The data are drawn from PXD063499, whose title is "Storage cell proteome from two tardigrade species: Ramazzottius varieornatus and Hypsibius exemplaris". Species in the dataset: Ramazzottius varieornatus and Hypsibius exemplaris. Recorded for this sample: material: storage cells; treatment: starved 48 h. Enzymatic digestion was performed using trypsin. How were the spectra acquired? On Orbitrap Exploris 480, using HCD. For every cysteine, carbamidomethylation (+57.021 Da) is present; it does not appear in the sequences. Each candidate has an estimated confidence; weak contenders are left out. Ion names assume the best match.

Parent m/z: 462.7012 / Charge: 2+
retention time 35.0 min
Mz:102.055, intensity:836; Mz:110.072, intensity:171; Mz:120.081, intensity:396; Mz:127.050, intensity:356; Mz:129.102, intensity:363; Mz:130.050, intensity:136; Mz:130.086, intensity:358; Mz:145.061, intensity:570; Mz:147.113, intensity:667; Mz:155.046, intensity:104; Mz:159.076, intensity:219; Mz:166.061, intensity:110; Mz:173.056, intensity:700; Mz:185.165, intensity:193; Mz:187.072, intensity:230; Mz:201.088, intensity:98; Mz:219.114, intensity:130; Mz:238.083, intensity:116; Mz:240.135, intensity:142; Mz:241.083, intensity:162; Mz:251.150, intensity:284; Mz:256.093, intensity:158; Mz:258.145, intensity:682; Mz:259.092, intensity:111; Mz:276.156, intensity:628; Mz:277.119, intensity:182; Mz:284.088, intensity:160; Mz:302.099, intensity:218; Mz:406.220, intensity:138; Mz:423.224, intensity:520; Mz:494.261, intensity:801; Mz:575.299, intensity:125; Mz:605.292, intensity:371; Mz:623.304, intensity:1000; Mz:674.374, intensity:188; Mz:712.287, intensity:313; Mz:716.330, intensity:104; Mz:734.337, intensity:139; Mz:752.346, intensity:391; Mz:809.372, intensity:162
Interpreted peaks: y1 +K (147.113), y2 +E (276.156), y3 +F (423.224), y4 +A (494.261), y5 +E (623.304), y6 +E (752.346), y7 +G (809.372), b2 +DG (173.056), b3 +E (302.099), y1-H2O (129.102), y1-NH3 (130.086), y2-H2O (258.145), y5-H2O (605.292), y6-H2O (734.337), b2-H2O (155.046), b3-H2O (284.088), a2 (145.061), internal-GE-CO (159.076), internal-GE (187.072), internal-EA (201.088), internal-AF (219.114), internal-EE-H2O (241.083), internal-EE (259.092), internal-FE (277.119), immonium E (102.055), immonium F (120.081)
Suggested sequence: DGEEAFEK, almost certain
Modifications: none
Elemental formula: C39H57N9O17
Calculated monoisotopic mass: 923.3872 Da
Precursor mass error: +0.7 ppm
Explained intensity: 80%
Bond coverage: 7 of 7
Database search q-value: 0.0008
Protein: acireductone dioxygenase (Fe(2+)-requiring) (RvY_04523-1, A0A1D1UVG6)
Protein positions: 83-90
Taxon: Ramazzottius varieornatus
Neutral mass: 923.388 Da
Residues whose order the peaks leave open: none